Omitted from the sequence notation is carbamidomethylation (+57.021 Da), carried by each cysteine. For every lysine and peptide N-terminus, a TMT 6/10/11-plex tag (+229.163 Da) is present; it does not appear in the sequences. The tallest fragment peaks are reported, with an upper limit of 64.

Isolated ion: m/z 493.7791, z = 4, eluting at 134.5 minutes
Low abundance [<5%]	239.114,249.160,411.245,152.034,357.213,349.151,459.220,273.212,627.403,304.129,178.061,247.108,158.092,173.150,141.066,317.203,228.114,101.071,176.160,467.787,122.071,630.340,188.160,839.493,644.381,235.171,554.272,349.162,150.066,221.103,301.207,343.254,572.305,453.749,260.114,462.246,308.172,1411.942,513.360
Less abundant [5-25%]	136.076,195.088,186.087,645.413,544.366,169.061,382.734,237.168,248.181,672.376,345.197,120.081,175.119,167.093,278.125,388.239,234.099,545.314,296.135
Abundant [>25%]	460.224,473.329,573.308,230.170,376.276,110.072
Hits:
1) DDLVGQYIGHTAPK (99%)
Modifications: only the fixed ones | Error: +2.1 ppm | Matched intensity: 81% | Bonds covered: 9 of 13 | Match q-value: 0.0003 | Source protein: CbbX (cbbx, Q4G379)
Peak identities: 376.28 [y1+], 473.33 [y2+], 237.17 [y2++], 544.37 [y3+], 645.41 [y4+], 839.49 [y6+], 345.20 [b1+], 460.22 [b2+], 573.31 [b3+], 672.38 [b4+], 627.40 [y4-H2O+], 382.73 [y5-H2O++], 411.25 [y6-H2O++], 467.79 [y7-H2O++], 317.20 [a1+], 545.31 [a3+], 644.38 [a4+], 158.09 [internal GQ-CO], 167.09 [internal GH-CO], 186.09 [internal GQ], 195.09 [internal GH], 221.10 [internal HT-H2O], 239.11 [internal HT], 278.13 [internal GHT-H2O], 296.14 [internal GHT], 308.17 [internal IGH], 349.15 [internal GQY], 101.07 [immonium Q], 110.07 [immonium H], 136.08 [immonium Y], 230.17 [cleaved tag]

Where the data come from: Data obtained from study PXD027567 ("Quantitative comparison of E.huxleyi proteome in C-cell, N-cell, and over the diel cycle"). In terms of species, the sample is from Emiliania huxleyi. Digest: trypsin. The instrument in this experiment was Q Exactive HF; ions were fragmented by HCD.